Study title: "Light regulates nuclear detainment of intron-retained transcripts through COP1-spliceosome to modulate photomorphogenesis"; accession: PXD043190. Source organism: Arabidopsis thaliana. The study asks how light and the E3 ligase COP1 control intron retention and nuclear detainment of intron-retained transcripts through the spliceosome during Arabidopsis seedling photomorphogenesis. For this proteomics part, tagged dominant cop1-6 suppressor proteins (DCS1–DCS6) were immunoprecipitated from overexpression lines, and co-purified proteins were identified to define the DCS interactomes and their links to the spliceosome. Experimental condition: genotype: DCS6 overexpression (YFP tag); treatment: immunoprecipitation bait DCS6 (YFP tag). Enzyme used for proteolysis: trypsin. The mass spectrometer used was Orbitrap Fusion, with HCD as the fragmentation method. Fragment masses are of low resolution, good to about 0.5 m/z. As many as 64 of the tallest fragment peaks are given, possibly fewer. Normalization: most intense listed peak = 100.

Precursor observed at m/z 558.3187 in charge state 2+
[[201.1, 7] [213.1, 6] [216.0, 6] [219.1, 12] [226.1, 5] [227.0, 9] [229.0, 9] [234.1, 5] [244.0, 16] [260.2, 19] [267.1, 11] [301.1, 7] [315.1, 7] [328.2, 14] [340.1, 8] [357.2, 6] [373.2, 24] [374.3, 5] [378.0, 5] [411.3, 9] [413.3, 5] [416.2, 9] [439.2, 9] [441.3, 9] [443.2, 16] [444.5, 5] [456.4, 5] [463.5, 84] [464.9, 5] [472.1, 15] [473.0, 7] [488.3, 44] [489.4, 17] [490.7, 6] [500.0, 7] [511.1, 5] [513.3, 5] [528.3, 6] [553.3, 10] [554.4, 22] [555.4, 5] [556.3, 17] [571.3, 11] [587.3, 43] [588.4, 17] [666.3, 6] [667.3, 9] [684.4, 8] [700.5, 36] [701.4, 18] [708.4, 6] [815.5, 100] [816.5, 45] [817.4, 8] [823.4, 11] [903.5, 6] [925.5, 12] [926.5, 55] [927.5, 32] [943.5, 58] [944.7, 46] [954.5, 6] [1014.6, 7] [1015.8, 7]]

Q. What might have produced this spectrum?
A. TAQDLVDIIK (99%)

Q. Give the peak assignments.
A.
260.2: y_2
373.2: y_3
488.3: y_4
587.3: y_5
700.5: y_6
815.5: y_7
943.5: y_8
1014.6: y_9
301.1: b_3
416.2: b_4
925.5: y_8-H2O
926.5: y_8-NH3
374.3: y_3 iso1
489.4: y_4 iso1
588.4: y_5 iso1
701.4: y_6 iso1
816.5: y_7 iso1
927.5: y_8-NH3 iso1

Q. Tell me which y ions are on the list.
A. y2, y3, y4, y5, y6, y7, y8 and y9.